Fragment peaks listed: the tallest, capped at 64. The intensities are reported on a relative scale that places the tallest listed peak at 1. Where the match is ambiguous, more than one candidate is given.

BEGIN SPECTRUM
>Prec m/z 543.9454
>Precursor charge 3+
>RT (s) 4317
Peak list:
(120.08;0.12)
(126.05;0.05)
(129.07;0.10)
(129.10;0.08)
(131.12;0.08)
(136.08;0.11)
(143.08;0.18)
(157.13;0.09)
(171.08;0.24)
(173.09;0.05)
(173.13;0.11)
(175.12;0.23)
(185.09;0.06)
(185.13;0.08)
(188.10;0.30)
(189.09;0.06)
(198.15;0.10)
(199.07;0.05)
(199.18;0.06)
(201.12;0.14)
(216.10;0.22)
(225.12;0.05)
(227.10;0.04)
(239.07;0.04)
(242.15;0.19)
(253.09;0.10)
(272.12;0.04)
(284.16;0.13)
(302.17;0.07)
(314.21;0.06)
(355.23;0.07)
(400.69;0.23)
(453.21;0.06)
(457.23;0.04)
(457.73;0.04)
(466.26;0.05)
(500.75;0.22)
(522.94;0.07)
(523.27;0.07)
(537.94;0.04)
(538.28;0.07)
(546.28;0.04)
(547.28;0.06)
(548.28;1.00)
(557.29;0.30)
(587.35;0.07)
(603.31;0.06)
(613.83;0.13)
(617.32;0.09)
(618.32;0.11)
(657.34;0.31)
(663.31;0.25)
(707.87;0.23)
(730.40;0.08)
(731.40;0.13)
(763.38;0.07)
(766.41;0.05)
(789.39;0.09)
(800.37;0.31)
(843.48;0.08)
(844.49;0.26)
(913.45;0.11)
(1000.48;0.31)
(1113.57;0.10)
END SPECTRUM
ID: NTTSLLSLHDPFER - 99%
Modifications: none
Molecular formula: C71H112N20O24
Monoisotopic mass: 1628.8158 Da
Precursor error: -0.9 ppm
Bonds covered: 10 of 13
Protein match: Uncharacterized protein (Pden_2078, A1B3S6)
Protein's organism: Paracoccus denitrificans
Precursor neutral mass: 1628.814 Da
Residues whose order the peaks leave open: N1-T2, P11-E13
Peak labels:
548.28,y4
800.37,y6
1000.48,y8
657.34,y11++
557.29,y9++
188.10,a2
663.31,y5
171.08,int TS-H2O
400.69,y6++
707.87,y12++
175.12,y1
216.10,b2
500.75,y8++
201.12,int SL
284.16,int TSL-H2O
613.83,y10++
120.08,imm(F)
913.45,y7
173.13,int SL-CO
1113.57,y9
253.09,int HD
302.17,int TSL
538.28,precursor-H2O+++ 13C
453.21,int SLHD
189.09,int TS
314.21,int SLL
199.07,b2-NH3
457.73,y7++ 13C
537.94,precursor-H2O+++
457.23,y7++

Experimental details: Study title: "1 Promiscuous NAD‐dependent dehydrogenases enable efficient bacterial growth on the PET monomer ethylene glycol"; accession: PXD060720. Sampled organism(s): Paracoccus denitrificans SD1. The proteins were cleaved with trypsin. Instrument: Orbitrap Exploris 480 (fragmentation by HCD).